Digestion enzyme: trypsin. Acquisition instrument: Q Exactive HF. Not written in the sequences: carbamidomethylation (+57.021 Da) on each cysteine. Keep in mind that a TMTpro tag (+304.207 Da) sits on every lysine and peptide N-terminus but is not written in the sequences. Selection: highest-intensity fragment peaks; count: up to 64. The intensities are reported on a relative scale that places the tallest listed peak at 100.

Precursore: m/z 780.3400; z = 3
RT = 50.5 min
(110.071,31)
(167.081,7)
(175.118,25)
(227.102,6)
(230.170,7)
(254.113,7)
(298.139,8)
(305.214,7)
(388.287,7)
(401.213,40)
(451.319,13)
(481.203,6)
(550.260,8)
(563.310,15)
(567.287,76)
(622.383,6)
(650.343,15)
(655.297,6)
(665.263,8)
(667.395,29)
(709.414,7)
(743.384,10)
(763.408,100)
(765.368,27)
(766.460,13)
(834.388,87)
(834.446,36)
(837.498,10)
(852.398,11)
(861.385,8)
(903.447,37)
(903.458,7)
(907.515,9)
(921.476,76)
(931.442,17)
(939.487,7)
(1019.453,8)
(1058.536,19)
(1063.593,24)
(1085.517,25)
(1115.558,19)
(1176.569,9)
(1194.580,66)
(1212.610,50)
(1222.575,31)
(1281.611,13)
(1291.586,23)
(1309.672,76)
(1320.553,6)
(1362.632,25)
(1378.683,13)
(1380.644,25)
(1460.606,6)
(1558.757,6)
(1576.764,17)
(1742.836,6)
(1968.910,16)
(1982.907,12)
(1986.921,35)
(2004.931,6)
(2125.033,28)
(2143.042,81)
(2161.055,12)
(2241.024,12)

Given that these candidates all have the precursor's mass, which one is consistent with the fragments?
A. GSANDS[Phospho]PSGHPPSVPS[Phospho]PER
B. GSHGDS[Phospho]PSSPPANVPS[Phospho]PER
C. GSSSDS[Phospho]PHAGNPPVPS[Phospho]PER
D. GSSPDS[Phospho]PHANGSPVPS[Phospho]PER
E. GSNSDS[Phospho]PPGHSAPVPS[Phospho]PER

E, that is, GSNSDS[Phospho]PPGHSAPVPS[Phospho]PER. In terms of matched b and y ions, the counts are 3 for A, 3 for B, 4 for C, 4 for D and 9 for E.

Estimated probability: 99%
Matched peaks: 110.071 immonium H; 175.118 y1; 227.102 internal-PE; 305.214 intact tag; 401.213 y3; 563.310 b3; 567.287 y5-H3PO4; 650.343 b4; 665.263 y5; 763.408 y7-H3PO4; 765.368 b5; 834.388 b6-H3PO4; 834.446 y8-H3PO4; 861.385 y7; 921.476 y9-H3PO4; 931.442 b7-H3PO4; 1019.453 y9; 1058.536 y10-H3PO4; 1085.517 b9-H3PO4; 1115.558 y11-H3PO4; 1212.610 y12-H3PO4; 1222.575 b10-H3PO4; 1309.672 y13-H3PO4; 1320.553 b10; 1380.644 b12-H3PO4; 1460.606 b12-H2O; 1576.764 b14-H3PO4